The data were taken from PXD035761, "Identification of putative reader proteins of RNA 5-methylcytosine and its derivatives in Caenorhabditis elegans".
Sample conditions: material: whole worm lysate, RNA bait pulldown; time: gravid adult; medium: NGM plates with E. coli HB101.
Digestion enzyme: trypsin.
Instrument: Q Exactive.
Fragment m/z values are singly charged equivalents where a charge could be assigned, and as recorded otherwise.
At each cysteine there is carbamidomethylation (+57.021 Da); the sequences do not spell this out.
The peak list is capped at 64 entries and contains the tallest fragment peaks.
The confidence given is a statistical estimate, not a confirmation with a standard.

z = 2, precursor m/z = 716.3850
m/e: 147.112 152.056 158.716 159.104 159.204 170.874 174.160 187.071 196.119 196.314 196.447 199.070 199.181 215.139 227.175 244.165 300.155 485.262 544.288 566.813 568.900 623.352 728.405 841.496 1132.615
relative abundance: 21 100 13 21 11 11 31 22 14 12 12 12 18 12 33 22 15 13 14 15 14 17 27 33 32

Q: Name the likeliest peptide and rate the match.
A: {"GEIYQLLAHYPK": "99%"}

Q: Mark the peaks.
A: y1 147.112 | b2 187.071 | internal LL-CO 199.181 | internal LL 227.175 | y2 244.165 | b3 300.155 | y4 544.288 | y9++ 566.813 | y10++ 623.352 | y6 728.405 | y7 841.496 | y9 1132.615

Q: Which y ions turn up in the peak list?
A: y1, y2, y4, y6, y7, y9 and y10.

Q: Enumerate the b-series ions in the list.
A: b2 and b3.